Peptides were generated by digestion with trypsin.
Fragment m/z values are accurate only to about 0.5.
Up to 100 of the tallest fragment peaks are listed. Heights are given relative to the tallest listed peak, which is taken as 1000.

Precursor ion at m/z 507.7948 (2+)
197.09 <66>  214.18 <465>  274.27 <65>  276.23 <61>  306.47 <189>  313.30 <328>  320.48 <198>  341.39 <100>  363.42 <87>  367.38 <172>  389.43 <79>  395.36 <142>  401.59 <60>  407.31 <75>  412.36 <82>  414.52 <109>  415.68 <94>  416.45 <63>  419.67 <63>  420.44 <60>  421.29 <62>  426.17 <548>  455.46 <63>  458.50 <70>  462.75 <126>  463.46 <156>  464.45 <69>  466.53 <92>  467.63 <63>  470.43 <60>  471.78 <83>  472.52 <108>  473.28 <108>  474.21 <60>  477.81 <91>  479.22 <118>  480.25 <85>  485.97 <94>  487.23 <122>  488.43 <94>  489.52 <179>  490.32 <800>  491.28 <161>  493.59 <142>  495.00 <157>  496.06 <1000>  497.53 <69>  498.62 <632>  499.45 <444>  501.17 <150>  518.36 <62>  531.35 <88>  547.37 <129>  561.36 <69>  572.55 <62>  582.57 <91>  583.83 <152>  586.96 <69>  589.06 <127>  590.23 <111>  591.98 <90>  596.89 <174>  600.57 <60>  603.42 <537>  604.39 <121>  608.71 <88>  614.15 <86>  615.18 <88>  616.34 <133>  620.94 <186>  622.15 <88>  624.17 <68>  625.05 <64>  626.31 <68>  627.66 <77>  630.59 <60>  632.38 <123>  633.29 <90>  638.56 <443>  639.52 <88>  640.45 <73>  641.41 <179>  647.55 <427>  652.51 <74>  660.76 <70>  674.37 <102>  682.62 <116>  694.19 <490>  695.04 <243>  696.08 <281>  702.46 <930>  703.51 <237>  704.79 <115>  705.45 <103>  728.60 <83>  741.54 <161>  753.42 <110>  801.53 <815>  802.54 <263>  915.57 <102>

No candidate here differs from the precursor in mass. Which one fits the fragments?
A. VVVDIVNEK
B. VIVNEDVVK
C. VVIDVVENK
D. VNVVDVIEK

The answer is D. Matching the b and y ions to the spectrum gives 5 for A, 7 for B, 5 for C and 13 for D.

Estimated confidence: 99%
Labelled peaks:
276.23  y2 +EK
389.43  y3 +I
603.42  y5 +DV
702.46  y6 +V
801.53  y7 +V
915.57  y8 +N
458.50  y8++
214.18  b2 +VN
313.30  b3 +V
412.36  b4 +V
626.31  b6 +DV
470.43  y4-H2O
197.09  b2-NH3
498.62  p-H2O++
604.39  y5 isotope
703.51  y6 isotope
802.54  y7 isotope